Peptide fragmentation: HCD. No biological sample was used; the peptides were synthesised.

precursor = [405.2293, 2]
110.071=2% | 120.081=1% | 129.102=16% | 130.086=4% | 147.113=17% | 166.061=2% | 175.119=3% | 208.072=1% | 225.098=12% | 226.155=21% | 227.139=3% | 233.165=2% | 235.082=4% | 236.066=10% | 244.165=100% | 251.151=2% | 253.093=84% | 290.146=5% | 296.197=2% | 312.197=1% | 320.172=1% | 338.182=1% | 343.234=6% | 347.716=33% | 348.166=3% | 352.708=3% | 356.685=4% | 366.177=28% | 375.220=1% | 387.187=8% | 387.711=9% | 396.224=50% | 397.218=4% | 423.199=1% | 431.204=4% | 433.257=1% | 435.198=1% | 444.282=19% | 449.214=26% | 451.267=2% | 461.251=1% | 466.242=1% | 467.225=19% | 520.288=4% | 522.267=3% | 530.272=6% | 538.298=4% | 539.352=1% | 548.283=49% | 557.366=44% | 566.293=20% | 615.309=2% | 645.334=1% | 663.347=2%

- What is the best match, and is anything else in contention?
  1) DHITVPK: confident, 99%

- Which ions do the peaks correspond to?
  {"y1": 147.113, "y2": 244.165, "y3": 343.234, "y4": 444.282, "y5": 557.366, "y6²⁺": 347.716, "b2": 253.093, "b3": 366.177, "b4": 467.225, "b5": 566.293, "b6": 663.347, "y1-H2O": 129.102, "y1-NH3": 130.086, "y2-H2O": 226.155, "y2-NH3": 227.139, "y5-H2O": 539.352, "b2-H2O": 235.082, "b3-H2O": 348.166, "b4-H2O": 449.214, "b5-H2O": 548.283, "b6-H2O": 645.334, "a2": 225.098, "a3": 338.182, "a5": 538.298, "parent-H2O²⁺": 396.224, "HI internal": 251.151, "HITV internal": 451.267, "imm H": 110.071}